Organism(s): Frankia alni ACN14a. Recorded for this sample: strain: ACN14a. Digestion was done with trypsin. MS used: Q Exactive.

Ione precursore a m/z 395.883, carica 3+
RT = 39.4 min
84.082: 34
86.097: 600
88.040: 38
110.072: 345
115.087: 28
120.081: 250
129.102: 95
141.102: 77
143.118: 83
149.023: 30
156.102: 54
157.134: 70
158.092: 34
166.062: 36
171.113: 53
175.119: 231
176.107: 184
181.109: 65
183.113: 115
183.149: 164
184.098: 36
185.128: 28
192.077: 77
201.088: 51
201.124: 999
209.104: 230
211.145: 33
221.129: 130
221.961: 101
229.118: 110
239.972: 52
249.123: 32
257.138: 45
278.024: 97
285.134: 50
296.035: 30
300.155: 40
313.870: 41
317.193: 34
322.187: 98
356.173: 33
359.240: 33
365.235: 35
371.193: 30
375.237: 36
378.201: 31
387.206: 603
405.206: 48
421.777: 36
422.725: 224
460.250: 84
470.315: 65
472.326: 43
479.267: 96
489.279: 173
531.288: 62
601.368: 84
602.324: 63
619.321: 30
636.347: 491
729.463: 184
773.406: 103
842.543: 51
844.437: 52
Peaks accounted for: 175.119 (y1 +R) | 375.237 (y3 +TV) | 489.279 (y4 +N) | 636.347 (y5 +F) | 773.406 (y6 +H) | 387.206 (y6(2+)) | 844.437 (y7 +A) | 422.725 (y7(2+)) | 479.267 (y8(2+) +I) | 229.118 (b2 +DL) | 158.092 (y1-17) | 619.321 (y5-17) | 378.201 (y6-18(2+)) | 88.040 (a1) | 201.124 (a2) | 157.134 (int(IA-28)) | 181.109 (int(AH-28)) | 185.128 (int(IA)) | 209.104 (int(AH)) | 257.138 (int(HF-28)) | 285.134 (int(HF)) | 322.187 (int(IAH)) | 356.173 (int(AHF)) | 86.097 (imm. L/I) | 110.072 (imm. H) | 120.081 (imm. F)
Leading candidate: DLIAHFNTVR
ID confidence: very high, 99%
Lower-ranked matches: -
Mods: none
Calculated monoisotopic mass: 1184.6302 Da
Share of listed intensity explained: 67%
Bond coverage: 7 of 9
Protein match: site-specific DNA-methyltransferase (adenine-specific) (FRAAL4992, Q0RFV7)
Location: 146-155
Organism: Frankia alni
Order not fixed by the main ion series: D1-L2, T8-V9